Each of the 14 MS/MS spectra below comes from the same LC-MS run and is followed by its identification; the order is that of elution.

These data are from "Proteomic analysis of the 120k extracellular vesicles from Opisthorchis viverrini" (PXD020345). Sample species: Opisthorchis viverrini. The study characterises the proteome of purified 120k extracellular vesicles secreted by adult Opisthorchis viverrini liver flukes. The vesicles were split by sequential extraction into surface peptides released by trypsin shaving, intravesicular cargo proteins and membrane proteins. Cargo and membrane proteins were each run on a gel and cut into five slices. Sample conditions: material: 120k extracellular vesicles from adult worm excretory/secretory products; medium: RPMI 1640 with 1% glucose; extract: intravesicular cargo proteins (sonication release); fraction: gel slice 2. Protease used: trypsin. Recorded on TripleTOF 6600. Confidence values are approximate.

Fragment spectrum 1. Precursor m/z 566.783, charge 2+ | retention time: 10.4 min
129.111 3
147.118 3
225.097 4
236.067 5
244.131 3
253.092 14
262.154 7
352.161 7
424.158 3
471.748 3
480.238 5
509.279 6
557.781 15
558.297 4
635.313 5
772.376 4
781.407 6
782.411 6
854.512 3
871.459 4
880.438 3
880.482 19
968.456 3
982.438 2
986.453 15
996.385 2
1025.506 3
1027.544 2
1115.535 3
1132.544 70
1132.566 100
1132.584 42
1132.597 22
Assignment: DHVKEYVDK (0.99)
Protein's organism: Opisthorchis viverrini | Precursor neutral mass: 1131.551 Da
Annotation: 147.118 (y1); 225.097 (a2); 244.131 (y2-H2O); 253.092 (b2); 352.161 (b3); 480.238 (b4); 509.279 (y8^2); 557.781 (precursor-H2O^2); 635.313 (y5-H2O); 772.376 (b6); 781.407 (y6); 871.459 (b7); 880.482 (y7); 968.456 (b8-H2O); 986.453 (b8); 1132.566 (precursor)

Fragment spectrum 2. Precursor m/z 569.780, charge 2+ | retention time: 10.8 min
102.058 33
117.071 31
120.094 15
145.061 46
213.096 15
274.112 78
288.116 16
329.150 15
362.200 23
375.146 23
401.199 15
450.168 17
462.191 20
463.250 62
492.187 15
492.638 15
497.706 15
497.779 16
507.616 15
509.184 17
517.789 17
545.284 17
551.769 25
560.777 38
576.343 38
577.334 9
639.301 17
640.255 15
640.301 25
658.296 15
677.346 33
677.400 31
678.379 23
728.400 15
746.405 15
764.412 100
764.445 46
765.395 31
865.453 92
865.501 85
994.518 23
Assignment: SGETSTITTNK (0.99)
Precursor neutral mass: 1137.545 Da
Annotation: 102.058 (E immonium); 145.061 (b2); 274.112 (b3); 288.116 (GET internal); 362.200 (y3); 375.146 (b4); 462.191 (b5); 463.250 (y4); 560.777 (precursor-H2O^2); 576.343 (y5); 658.296 (b7-H2O); 677.400 (y6); 746.405 (y7-H2O); 764.412 (y7); 865.453 (y8); 994.518 (y9)

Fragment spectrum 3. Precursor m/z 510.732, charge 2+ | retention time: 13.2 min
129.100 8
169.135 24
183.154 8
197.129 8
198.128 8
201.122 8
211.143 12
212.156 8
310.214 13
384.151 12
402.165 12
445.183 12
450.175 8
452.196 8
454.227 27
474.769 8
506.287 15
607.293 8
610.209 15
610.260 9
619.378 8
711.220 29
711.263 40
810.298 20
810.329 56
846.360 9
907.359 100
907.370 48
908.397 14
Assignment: IPVTC[Carbamidomethyl]C[Carbamidomethyl]DR (0.99)
Precursor neutral mass: 1019.449 Da
Annotation: 183.154 (a2); 211.143 (b2); 310.214 (b3); 445.183 (y7-H2O^2); 450.175 (y3); 610.209 (y4); 711.263 (y5); 810.329 (y6); 846.360 (b7); 907.370 (y7)

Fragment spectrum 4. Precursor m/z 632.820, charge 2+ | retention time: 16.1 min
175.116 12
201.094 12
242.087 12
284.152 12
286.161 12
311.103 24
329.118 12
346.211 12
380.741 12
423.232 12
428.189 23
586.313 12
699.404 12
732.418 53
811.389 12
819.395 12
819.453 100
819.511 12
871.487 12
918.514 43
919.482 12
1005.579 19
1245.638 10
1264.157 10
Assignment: DGSSVSTTALAQK (0.90)
Precursor neutral mass: 1263.625 Da
Annotation: 329.118 (b4-H2O); 346.211 (y3); 428.189 (b5-H2O); 732.418 (y7); 819.453 (y8); 918.514 (y9); 1005.579 (y10)

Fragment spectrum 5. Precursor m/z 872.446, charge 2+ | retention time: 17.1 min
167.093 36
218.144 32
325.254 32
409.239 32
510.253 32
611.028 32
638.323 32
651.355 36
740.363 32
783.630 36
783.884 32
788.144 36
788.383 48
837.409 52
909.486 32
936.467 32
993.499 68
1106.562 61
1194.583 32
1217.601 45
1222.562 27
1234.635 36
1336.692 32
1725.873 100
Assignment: TLGHTQLGVDATSSTGAK (0.90)
Protein's organism: Opisthorchis viverrini | Precursor neutral mass: 1742.877 Da
Annotation: 218.144 (y2); 510.253 (b5); 638.323 (b6); 651.355 (y7); 837.409 (y9); 936.467 (y10); 993.499 (y11); 1106.562 (y12); 1194.583 (b12); 1217.601 (y13-NH3); 1234.635 (y13)

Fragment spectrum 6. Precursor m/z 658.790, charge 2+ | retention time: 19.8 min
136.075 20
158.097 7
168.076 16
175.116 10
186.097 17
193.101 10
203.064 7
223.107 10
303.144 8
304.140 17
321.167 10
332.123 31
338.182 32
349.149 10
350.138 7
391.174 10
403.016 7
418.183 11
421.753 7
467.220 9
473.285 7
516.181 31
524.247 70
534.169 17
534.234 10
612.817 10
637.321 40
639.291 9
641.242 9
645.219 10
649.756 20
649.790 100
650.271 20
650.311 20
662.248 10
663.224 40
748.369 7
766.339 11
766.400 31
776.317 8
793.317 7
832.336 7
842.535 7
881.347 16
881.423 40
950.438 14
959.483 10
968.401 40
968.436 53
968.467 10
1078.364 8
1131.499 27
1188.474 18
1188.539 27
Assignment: QGYSDEIGEYR (0.99)
Precursor neutral mass: 1315.565 Da
Annotation: 136.075 (Y immonium); 158.097 (a2); 168.076 (b2-H2O); 175.116 (y1); 203.064 (SD internal); 321.167 (a3); 332.123 (b3-NH3); 338.182 (y2); 349.149 (b3); 350.138 (GEY internal); 418.183 (b4-H2O); 467.220 (y3); 524.247 (y4); 534.169 (b5-NH3); 637.321 (y5); 649.790 (precursor-H2O^2); 650.271 (precursor-NH3^2); 662.248 (b6-H2O); 663.224 (b6-NH3); 748.369 (y6-H2O); 766.400 (y6); 776.317 (b7-NH3); 793.317 (b7); 832.336 (b8-H2O); 881.423 (y7); 950.438 (y8-H2O); 968.436 (y8); 1131.499 (y9); 1188.539 (y10)

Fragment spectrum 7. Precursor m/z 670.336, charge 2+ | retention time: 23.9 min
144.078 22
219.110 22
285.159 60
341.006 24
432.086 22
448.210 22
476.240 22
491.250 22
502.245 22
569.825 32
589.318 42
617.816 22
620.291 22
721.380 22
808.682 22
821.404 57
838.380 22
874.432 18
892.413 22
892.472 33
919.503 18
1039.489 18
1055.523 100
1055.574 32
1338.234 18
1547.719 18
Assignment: NGLYATMLSNQK (0.99)
Protein's organism: Opisthorchis viverrini | Precursor neutral mass: 1338.657 Da
Annotation: 144.078 (a2); 285.159 (b3); 448.210 (b4); 476.240 (y4); 589.318 (y5); 620.291 (b6); 821.404 (y7); 874.432 (y8-H2O); 892.472 (y8); 1055.523 (y9)

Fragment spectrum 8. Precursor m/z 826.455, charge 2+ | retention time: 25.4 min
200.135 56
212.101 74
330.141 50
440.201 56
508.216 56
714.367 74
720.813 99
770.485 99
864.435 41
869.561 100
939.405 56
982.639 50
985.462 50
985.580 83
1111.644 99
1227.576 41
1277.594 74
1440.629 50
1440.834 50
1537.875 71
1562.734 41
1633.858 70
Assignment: NPNNTELVATQPLLK (0.99)
Precursor neutral mass: 1650.895 Da
Annotation: 212.101 (b2); 330.141 (NNT internal); 440.201 (b4); 770.485 (y7); 864.435 (b8-H2O); 869.561 (y8); 982.639 (y9); 1111.644 (y10); 1440.834 (y13); 1537.875 (y14)

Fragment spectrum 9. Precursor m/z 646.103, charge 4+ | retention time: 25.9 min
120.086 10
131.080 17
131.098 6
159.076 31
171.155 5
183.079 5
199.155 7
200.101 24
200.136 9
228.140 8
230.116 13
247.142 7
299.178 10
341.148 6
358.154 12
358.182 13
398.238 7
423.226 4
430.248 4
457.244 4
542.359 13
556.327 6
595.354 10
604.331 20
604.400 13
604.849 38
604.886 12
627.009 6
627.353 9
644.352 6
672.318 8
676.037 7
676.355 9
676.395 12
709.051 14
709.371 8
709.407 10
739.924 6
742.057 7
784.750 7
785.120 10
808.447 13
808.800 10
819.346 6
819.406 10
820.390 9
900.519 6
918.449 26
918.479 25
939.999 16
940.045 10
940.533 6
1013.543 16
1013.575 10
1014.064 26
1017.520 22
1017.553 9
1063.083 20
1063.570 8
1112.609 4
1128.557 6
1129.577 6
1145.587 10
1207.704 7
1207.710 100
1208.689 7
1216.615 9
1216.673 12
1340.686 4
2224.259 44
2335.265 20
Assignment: SAAQVVFGTIERDPPIDKDKPGLK (0.90)
Protein's organism: Opisthorchis viverrini | Precursor neutral mass: 2580.383 Da
Annotation: 131.080 (a2); 159.076 (b2); 230.116 (b3); 341.148 (b4-NH3); 358.182 (b4); 398.238 (AQVV internal); 423.226 (DPPI internal); 457.244 (b5); 542.359 (y5); 556.327 (b6); 595.354 (y11-H2O^2); 627.009 (y17^3); 627.353 (y17^3 isotope); 676.037 (y18^3); 709.051 (y19^3); 739.924 (y13^2); 742.057 (y20^3); 784.750 (y21^3); 808.447 (y22^3); 900.519 (y8); 939.999 (y17^2); 1013.543 (y18^2); 1013.575 (y9); 1063.083 (y19^2); 1063.570 (y19^2 isotope); 1112.609 (y20^2); 1207.704 (y11); 1208.689 (y11 isotope); 2224.259 (y20); 2335.265 (y21-NH3)

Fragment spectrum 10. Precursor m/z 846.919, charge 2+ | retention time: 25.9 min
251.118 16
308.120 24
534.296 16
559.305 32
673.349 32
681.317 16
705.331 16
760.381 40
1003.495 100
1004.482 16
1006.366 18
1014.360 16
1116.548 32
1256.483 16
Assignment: AVYDQIGSVSNPTWR (0.90)
Protein's organism: Opisthorchis viverrini | Precursor neutral mass: 1691.823 Da
Annotation: 559.305 (y4); 673.349 (y5); 760.381 (y6)

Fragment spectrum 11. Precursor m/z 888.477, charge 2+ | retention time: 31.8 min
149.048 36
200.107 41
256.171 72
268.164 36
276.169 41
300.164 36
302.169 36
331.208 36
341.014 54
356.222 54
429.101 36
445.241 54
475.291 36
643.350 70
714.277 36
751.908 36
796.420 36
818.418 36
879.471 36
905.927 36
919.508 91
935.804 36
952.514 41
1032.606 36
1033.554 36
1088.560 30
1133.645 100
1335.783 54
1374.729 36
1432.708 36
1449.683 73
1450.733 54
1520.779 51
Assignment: AAIAGGTTTIIDFVNPSK (0.90)
Protein's organism: Opisthorchis viverrini | Precursor neutral mass: 1774.939 Da
Annotation: 256.171 (b3); 331.208 (y3); 445.241 (y4); 643.350 (b8); 751.908 (y15-H2O^2); 879.471 (precursor-H2O^2); 919.508 (y8); 952.514 (b11-H2O); 1032.606 (y9); 1133.645 (y10); 1335.783 (y12); 1374.729 (y13-H2O); 1432.708 (y14-NH3); 1520.779 (y15)

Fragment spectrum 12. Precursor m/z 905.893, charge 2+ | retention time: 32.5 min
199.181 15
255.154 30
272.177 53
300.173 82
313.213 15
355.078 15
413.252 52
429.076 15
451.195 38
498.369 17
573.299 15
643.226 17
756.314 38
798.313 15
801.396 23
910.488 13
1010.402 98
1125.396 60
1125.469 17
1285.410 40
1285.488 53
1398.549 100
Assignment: WLLLC[Carbamidomethyl]DPDDTMSGC[Carbamidomethyl]K (0.99)
Precursor neutral mass: 1809.771 Da
Annotation: 272.177 (a2); 300.173 (b2); 413.252 (b3); 451.195 (y4); 643.226 (y11^2); 756.314 (y13^2); 798.313 (y7); 801.396 (b6); 1010.402 (y9); 1125.396 (y10); 1285.488 (y11); 1398.549 (y12)

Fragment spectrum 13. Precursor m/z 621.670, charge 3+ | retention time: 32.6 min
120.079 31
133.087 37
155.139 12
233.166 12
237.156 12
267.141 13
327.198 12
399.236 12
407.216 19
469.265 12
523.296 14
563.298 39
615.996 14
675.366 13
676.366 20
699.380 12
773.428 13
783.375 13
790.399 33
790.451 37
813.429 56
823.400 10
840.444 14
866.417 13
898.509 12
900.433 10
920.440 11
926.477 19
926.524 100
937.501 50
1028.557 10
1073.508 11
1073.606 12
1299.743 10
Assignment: AIYHTLNLFNLDVTTK (0.90)
Precursor neutral mass: 1861.988 Da
Annotation: 120.079 (F immonium); 407.216 (b7^2); 469.265 (y8^2); 563.298 (y5); 615.996 (precursor-NH3^3); 676.366 (y6); 699.380 (b6); 773.428 (y7-NH3); 790.451 (y7); 813.429 (b7); 898.509 (a8); 920.440 (y8-NH3); 926.524 (b8); 937.501 (y8); 1073.606 (b9)

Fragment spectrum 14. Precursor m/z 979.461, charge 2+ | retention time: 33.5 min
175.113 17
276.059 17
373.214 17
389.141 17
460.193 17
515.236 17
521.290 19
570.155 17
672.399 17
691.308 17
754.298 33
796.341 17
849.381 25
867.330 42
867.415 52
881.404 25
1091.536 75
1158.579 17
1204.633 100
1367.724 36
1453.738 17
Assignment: AIC[Carbamidomethyl]DMYLIPASFENSAR (0.90)
Precursor neutral mass: 1956.907 Da
Annotation: 175.113 (y1); 460.193 (b4); 754.298 (b6); 849.381 (b7-H2O); 881.404 (y8); 1091.536 (y10); 1204.633 (y11); 1367.724 (y12)